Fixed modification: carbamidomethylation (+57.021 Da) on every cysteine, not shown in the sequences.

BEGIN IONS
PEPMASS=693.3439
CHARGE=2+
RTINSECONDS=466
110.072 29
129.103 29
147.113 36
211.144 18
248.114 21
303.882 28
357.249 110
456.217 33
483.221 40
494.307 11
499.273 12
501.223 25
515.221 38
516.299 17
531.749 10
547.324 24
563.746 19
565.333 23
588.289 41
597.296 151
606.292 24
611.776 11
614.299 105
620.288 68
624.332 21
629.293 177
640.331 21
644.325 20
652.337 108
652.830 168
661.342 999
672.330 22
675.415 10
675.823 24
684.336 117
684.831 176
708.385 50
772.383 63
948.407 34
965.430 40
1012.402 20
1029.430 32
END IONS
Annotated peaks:
110.07  immonium H
129.10  y(1)-H2O
147.11  y(1)
357.25  y(3)
494.31  y(4)
499.27  b(4)
515.22  b(8) 2+
563.75  b(9) 2+
606.29  y(10)-H2O 2+
611.78  b(10)-NH3 2+
614.30  b(5)
620.29  b(10) 2+
661.34  prec-CH4SO 2+
684.34  prec-H2O 2+
684.83  prec-NH3 2+
708.39  y(6)-CH4SO
772.38  y(6)
965.43  b(8)-CH4SO
1012.40  b(8)-NH3
1029.43  b(8)
Assignment: RRGEDM[+15.9949]MHPLK (0.55); alternatively RRGEDMM[+15.9949]HPLK (0.45)
Protein: DnaJ homolog subfamily A member 2 (DNAJA2, O60884) | Location: 111-121 | Taxon: Homo sapiens | Observed mass: 1384.673 Da

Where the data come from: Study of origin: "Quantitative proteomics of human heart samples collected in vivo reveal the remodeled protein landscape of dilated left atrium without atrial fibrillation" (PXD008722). In terms of species, the sample is from Homo sapiens. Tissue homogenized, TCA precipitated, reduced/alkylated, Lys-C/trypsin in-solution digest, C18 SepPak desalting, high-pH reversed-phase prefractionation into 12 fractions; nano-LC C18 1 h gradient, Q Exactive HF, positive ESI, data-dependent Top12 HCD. The sample: material: right atrium biopsy; clinical group: mitral valve regurgitation; fraction: 7. Proteins were subjected to digestion with trypsin. MS2 fragmentation method: HCD.